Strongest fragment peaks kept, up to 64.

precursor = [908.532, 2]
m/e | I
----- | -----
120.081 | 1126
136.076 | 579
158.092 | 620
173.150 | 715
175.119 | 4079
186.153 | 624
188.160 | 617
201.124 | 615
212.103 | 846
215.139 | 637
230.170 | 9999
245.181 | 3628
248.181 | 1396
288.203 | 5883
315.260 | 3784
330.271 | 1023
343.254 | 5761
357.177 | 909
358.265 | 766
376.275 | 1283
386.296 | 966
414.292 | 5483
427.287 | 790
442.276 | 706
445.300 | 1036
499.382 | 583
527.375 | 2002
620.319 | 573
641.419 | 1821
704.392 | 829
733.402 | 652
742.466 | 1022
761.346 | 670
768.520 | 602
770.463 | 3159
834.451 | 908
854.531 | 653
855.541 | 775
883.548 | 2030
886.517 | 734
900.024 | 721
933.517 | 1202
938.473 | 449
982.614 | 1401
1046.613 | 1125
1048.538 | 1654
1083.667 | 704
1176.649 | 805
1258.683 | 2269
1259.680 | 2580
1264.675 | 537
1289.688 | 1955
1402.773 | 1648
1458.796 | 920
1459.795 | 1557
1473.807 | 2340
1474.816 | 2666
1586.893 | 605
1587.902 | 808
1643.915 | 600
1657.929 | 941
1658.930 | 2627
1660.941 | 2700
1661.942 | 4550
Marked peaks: y_1 = 175.119, y_5 = 620.319, y_6 = 733.402, y_7 = 834.451, y_8 = 933.517, y_9 = 1046.613, y_11 = 1289.688, y_12 = 1402.773, y_13 = 1473.807, b_1 = 343.254, b_2 = 414.292, b_3 = 527.375, b_4 = 641.419, b_5 = 770.463, b_6 = 883.548, b_7 = 982.614, b_8 = 1083.667, y_1-NH3 = 158.092, a_1 = 315.260, a_2 = 386.296, a_3 = 499.382, a_5 = 742.466, parent-NH3 2+ = 900.024, VT internal = 201.124, TL internal = 215.139, LNE internal = 357.177, tag ion = 230.170, y_13 iso1 = 1474.816
Top hit: (tmt)-LALNELVTLTC(cam)LAR
Probability: 99%
Molecular formula: C77[13C]4H143N20[15N]O23S
Calculated monoisotopic mass: 1815.0491 Da
Intensity explained: 55%
Bond coverage: 10 of 13
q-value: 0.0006
Observed mass: 1815.049 Da
Cleavage: one end was not made by the enzyme
Order not shown by the fragments: T10-A13

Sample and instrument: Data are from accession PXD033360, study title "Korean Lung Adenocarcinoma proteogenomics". The sample was prepared from Homo sapiens. Experimental condition: material: lung tissue; clinical group: never-smoker lung adenocarcinoma without EGFR or ALK alteration; extract: tryptic peptides, high-pH reversed-phase fraction, global proteome; fraction: 2. Peptides were produced with trypsin as the protease. The mass spectrometer used was Q Exactive, with HCD as the fragmentation method.